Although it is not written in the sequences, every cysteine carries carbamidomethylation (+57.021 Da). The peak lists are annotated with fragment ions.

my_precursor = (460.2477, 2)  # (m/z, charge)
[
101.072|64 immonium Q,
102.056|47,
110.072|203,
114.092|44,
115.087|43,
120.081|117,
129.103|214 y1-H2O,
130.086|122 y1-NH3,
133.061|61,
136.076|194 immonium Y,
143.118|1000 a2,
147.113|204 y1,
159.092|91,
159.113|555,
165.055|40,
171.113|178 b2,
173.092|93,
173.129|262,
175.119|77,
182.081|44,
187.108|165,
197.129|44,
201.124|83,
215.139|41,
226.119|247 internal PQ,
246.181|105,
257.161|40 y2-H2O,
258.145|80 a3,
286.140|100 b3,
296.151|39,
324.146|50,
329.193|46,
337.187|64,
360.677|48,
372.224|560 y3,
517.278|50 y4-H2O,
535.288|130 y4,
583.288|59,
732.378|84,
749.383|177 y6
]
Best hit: GIDVYPQK (prob. 0.99)
Modifications: none; Chemical formula: C42H66N10O13; Explained intensity: 57%; Bond coverage: 5 of 7; Species: Homo sapiens; Precursor neutral mass: 918.481 Da

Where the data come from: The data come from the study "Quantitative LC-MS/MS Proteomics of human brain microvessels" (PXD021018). Organism(s): Homo sapiens. The enzyme used for digestion was trypsin. MS/MS on Q Exactive HF, fragmentation by HCD.